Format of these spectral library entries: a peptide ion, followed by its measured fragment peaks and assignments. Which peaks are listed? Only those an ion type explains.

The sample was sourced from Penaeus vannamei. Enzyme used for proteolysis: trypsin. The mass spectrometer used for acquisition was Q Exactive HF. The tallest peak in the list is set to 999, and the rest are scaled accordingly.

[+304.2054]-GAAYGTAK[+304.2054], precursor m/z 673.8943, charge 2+
362.230 885 b1
405.273 425 a2
433.267 798 b2
451.314 999 y1
476.313 268 a3
504.306 858 b3
639.372 198 a4
667.371 495 b4
680.427 351 y4
724.393 283 b5
807.422 261 b6-H2O
825.443 233 b6
843.486 323 y5
896.481 250 b7
914.510 251 y6
985.561 181 y7
Probability: 99%

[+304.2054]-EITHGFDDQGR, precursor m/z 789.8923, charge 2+
110.072 121 imm(H)
112.087 63 imm(R-NH3)
175.118 173 y1
343.173 101 y3-NH3
360.198 999 y3
434.248 905 b1
475.228 386 y4
547.331 265 b2
573.218 91 y5-NH3
610.294 82 b8^2
630.365 133 b3-H2O
648.382 144 b3
780.876 92 precursor-H2O^2
794.338 239 y7
931.403 179 y8
1032.449 305 y9
1104.562 110 b7
1145.536 168 y10
1219.581 124 b8
Probability: 99%

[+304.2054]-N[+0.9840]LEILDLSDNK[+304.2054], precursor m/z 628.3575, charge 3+
102.055 344 imm(E)
420.232 373 b1
451.315 999 y1
533.320 358 b2
634.370 292 a3
662.362 914 b3
680.382 248 y3
767.412 246 y4
775.445 418 b4
1003.558 400 b6
Probability: 99%